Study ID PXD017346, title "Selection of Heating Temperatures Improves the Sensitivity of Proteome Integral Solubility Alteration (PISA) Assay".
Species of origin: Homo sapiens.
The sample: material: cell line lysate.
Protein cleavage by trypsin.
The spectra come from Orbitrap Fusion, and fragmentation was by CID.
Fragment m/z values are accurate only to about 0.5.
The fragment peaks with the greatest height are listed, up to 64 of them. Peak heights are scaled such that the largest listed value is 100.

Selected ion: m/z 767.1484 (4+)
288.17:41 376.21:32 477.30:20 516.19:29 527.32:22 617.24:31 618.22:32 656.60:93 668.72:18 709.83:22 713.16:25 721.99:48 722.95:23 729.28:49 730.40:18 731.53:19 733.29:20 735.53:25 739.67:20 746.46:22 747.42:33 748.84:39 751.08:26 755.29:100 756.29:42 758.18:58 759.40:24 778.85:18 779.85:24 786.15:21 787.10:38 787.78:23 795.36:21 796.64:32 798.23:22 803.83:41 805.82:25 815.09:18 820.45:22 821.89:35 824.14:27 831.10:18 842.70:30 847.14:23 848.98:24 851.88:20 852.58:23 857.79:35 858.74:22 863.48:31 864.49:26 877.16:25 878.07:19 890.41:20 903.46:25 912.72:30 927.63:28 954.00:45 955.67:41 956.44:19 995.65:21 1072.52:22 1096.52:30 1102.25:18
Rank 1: [+229.1629]-LALEPDSPC[+57.0215]TFLSAGEDAVVFTIDLR, probable
Theoretical neutral mass: 3064.5630 Da
Error: +0.5 ppm
Bond coverage: 10 of 25
Species: Homo sapiens
Precursor neutral mass: 3064.564 Da
Stretches of unproven order: L1-L3, E4-S7, P8-C9, L12-S13, A14-V19, V20-F21, I23-D24, L25-R26
Identified fragments: 288.17 y2+; 516.19 y4+; 527.32 b3+; 617.24 y5+; 735.53 b5-H2O+; 803.83 y15++; 821.89 b13-H2O++; 831.10 b13++; 863.48 y7+; 877.16 y16++; 927.63 y17++; 955.67 b7+; 1102.25 b19++